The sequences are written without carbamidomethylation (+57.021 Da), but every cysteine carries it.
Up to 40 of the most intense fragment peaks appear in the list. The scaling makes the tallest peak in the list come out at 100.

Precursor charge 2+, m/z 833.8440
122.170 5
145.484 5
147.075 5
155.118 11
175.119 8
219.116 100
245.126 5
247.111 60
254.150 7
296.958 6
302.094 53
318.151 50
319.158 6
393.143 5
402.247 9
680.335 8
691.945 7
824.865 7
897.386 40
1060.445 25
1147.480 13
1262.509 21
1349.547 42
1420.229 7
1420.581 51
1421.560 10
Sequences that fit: {"M(ox)VASDSYGCYDNLR": "99%"}
Modifications: oxidation on M1; Formula: C68H103N19O26S2; Mass error: -1.7 ppm; Bonds covered: 9 of 13; Precursor neutral mass: 1665.673 Da; Residues the ladder does not order: M1-V2, G8-C9, Y10-D11, N12-L13
Fragment ions: 175.119 y1+ | 219.116 a2+ | 247.111 b2+ | 254.150 b3-CH4SO+ | 318.151 b3+ | 393.143 internal-YDN | 402.247 y3+ | 680.335 y5+ | 897.386 y7+ | 1060.445 y8+ | 1147.480 y9+ | 1262.509 y10+ | 1349.547 y11+ | 1420.581 y12+

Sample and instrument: Organism(s): Arabidopsis thaliana. Protease used: trypsin. The instrument in this experiment was Q Exactive HF; ions were fragmented by HCD.